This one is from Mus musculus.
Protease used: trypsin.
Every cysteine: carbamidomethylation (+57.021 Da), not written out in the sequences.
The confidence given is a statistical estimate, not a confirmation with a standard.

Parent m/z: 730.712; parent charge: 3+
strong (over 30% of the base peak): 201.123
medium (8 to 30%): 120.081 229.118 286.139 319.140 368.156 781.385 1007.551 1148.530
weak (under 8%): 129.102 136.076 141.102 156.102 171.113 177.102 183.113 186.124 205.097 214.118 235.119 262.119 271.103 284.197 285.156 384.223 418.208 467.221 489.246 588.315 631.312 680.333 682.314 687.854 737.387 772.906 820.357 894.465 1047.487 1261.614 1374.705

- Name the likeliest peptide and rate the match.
  * DIGFNVAVLLTNLSEHVPHD - 99%

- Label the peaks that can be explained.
  201.123 [a2], 368.156 [y3], 229.118 [b2], 120.081 [F immonium], 286.139 [b3], 1148.530 [y10], 319.140 [GFN internal], 1374.705 [y12], 1261.614 [y11], 285.156 [NVA internal], 820.357 [y7], 214.118 [NV internal], 177.102 [GF-28 internal], 284.197 [AVL internal], 271.103 [y2], 418.208 [GFNV internal], 1047.487 [y9], 772.906 [y14^2], 687.854 [y12^2], 171.113 [IG internal], 186.124 [NV-28 internal], 235.119 [PH internal], 384.223 [NVAV internal], 467.221 [y4], 262.119 [FN internal], 737.387 [y13^2], 205.097 [GF internal], 631.312 [y11^2]

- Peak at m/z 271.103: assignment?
  m/z 271.103 is labelled y2, which refers to the last 2 residues (HD), charge 1+.

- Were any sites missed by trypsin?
  The peptide contains none.

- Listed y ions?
  y2, y3, y4, y7, y9, y10, y11, y12, y13 and y14.